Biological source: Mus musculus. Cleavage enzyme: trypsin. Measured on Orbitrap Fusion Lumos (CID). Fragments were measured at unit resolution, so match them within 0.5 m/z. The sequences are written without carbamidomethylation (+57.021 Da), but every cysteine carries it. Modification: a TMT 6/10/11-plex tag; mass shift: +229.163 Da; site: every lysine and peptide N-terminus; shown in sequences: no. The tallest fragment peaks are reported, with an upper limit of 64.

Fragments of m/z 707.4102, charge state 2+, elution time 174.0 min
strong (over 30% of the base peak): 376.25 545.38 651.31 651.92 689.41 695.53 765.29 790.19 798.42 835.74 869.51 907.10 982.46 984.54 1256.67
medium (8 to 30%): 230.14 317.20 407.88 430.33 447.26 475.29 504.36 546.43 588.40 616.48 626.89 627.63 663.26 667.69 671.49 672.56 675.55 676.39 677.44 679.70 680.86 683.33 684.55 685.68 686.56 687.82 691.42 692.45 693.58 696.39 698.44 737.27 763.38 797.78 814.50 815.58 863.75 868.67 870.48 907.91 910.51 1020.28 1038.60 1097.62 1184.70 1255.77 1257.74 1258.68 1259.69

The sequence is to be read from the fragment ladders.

The 2+ precursor ion, m/z 707.4102, has neutral mass 1412.806 Da.

y ladder from the C-terminus, baseline water + proton = 19.018:
y1 376.25: +357.23 = K(+229.16)
y2 447.26: +71.01 = A
y3 504.36: +57.10 = G
y4 651.31: +146.95 = F
y5 798.42: +147.11 = F
y6 869.51: +71.09 = A
y7 984.54: +115.03 = D
y8 1097.62: +113.08 = L/I
Remainder from the last y ion to MH+: 316.19 = S with the terminal +229.16

In the b series, reading runs from the N-terminus and begins at a proton (1.007):
b1 317.20: +316.19 = S with the terminal +229.16
b2 430.33: +113.13 = L/I
b3 545.38: +115.05 = D
b4 616.48: +71.10 = A
b5 763.38: +146.90 = F
b6 910.51: +147.13 = F
b 1038.60: +128.09 = maybe Q, or A + G; order not shown
Difference between MH+ less water and the last b ion: 357.20 = K(+229.16)

Result: SIDAFFGAK, 1412.807 Da (calculated). The masses do not tell L from I, so that choice is not read from the ladders.

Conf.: 0.99
Peak identities: 869.51 is y6, 545.38 is b3, 376.25 is y1, 798.42 is y5, 651.31 is y4, 984.54 is y7, 504.36 is y3, 698.44 is p-H2O 2+, 763.38 is b5, 910.51 is b6, 870.48 is y6 isotope, 447.26 is y2, 616.48 is b4, 588.40 is a4, 1038.60 is b8, 1097.62 is y8, 430.33 is b2, 546.43 is b3 isotope, 317.20 is b1